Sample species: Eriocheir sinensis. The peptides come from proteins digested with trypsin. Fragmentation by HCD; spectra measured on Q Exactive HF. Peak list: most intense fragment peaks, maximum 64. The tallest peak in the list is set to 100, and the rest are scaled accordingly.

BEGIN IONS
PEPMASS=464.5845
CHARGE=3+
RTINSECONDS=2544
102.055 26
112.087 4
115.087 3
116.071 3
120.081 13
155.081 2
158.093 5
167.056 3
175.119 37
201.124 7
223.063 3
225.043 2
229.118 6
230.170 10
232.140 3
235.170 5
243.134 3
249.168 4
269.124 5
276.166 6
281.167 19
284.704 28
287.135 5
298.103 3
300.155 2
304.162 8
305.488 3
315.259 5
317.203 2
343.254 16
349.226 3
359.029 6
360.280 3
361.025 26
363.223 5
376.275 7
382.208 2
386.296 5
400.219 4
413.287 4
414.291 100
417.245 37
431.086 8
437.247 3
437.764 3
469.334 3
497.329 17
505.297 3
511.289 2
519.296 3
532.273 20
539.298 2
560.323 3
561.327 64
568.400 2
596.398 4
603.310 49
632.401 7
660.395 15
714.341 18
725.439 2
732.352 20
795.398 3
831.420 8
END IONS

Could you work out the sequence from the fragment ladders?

In neutral form, the 3+ precursor at m/z 464.5845 has a mass of 1390.732 Da.

y fragments, read from the C-terminus, starting with one water and one proton (19.018):
y1 175.119: +156.101 = R
y2 304.162: +129.043 = E
y3 417.245: +113.083 = L/I
y4 532.273: +115.028 = D
y5 603.310: +71.037 = A
y6 732.352: +129.042 = E
y7 831.420: +99.068 = V
Step from the final y ion to the whole peptide (MH+): 560.32 = a gap (residues unknown)

b ions read from the N-terminal end; the starting point is a proton (1.007):
b1 343.254: +342.247 = L/I with the terminal +229.16
b2 414.291: +71.037 = A
b3 561.327: +147.036 = M(+15.99)
b4 660.395: +99.068 = V

The assignment is [+229.1629]-LAM[+15.9949]VEADLER, and calculation gives its mass as 1390.733 Da. These steps cannot tell L from I.

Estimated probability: 0.99
Fragment assignments:
mz,ion
414.29,b2
561.33,b3
603.31,y5
175.12,y1
417.25,y3
102.06,imm E
532.27,y4
732.35,y6
714.34,y6-H2O
497.33,b3-CH4SO
343.25,b1
660.40,b4
230.17,tag ion
831.42,y7
304.16,y2
201.12,int. VE-CO
632.40,a4
229.12,int. VE
315.26,a1
386.30,a2
287.14,y2-NH3
158.09,y1-NH3
596.40,b4-CH4SO
400.22,y3-NH3
112.09,imm R-NH3
243.13,int. LE
300.16,int. VEA
725.44,b5-CH4SO